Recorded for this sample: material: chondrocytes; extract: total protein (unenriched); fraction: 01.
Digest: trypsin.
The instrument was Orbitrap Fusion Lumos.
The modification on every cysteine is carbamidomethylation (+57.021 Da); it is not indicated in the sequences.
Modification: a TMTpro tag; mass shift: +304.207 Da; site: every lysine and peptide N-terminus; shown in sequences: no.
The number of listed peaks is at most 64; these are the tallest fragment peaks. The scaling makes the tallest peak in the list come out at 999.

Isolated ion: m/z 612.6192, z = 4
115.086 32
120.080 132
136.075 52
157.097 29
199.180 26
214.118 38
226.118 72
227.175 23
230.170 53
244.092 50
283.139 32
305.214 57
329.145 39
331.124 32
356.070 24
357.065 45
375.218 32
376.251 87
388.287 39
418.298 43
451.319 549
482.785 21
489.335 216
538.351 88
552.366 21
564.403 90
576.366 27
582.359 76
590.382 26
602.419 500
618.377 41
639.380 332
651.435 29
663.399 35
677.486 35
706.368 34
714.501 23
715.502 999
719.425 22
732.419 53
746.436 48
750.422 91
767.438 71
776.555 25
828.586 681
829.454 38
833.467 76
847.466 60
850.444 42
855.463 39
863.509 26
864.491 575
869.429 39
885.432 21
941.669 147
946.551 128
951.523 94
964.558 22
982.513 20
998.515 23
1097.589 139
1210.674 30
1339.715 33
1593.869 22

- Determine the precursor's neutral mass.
  It comes to 2446.448 Da, via (m/z − 1.00728) × 4.

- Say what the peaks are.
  [(451.319, "y1"), (582.359, "y2"), (639.380, "y3"), (767.438, "y4"), (864.491, "y5"), (951.523, "y6"), (376.251, "b1"), (489.335, "b2"), (602.419, "b3"), (715.502, "b4"), (828.586, "b5"), (941.669, "b6"), (847.466, "y5-NH3"), (157.097, "int(VG)"), (199.180, "int(LL-CO)"), (214.118, "int(VGG)"), (226.118, "int(PQ)"), (227.175, "int(LL)"), (244.092, "int(DQ)"), (283.139, "int(PQG)"), (329.145, "int(GGVD)"), (331.124, "int(DQS)"), (305.214, "intact tag")]

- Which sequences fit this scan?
  1. ALLLLLVGGVDQSPQGMK [99%]

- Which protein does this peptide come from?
  DNA replication licensing factor MCM7 (Mcm7, Q61881), residues 353 to 370.